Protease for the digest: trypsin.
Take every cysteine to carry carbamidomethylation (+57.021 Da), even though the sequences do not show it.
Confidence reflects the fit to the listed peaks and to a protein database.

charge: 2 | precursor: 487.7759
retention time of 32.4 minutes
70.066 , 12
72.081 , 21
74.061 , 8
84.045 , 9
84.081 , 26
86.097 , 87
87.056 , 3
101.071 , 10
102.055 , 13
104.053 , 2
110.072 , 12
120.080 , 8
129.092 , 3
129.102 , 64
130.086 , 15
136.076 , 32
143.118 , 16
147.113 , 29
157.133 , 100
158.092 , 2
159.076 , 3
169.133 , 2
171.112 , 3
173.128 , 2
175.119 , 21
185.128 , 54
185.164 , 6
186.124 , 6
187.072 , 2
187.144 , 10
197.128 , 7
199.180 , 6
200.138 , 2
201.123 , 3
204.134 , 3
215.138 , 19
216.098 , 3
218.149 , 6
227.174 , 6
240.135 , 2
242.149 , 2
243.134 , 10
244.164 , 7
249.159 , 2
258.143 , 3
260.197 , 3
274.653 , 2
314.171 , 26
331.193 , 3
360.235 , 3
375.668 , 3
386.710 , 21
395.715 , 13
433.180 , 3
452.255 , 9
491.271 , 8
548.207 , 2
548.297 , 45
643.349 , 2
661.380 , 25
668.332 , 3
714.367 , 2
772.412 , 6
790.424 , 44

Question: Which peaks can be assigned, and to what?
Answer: 175.119 y1 +R, 360.235 y3 +GK, 491.271 y4 +M, 548.297 y5 +G, 274.653 y5++, 661.380 y6 +I, 331.193 y6++, 790.424 y7 +E, 395.715 y7++, 452.255 y8++ +I, 185.128 b2 +AI, 314.171 b3 +E, 158.092 y1-NH3, 772.412 y7-H2O, 386.710 y7-H2O++, 157.133 a2, 143.118 int. IG-CO, 171.112 int. IG, 186.124 int. GK, 215.138 int. IE-CO, 243.134 int. IE, 84.045 imm. E-H2O, 84.081 imm. K-NH3, 86.097 imm. L/I, 102.055 imm. E, 104.053 imm. M

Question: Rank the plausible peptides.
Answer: {"AIEIGMGKR": 0.99}

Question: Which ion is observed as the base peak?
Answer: The peak at m/z 157.133 comes from a2, that is, the first 2 residues (AI), charge 1+, minus CO.

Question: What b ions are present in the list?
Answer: b2 and b3.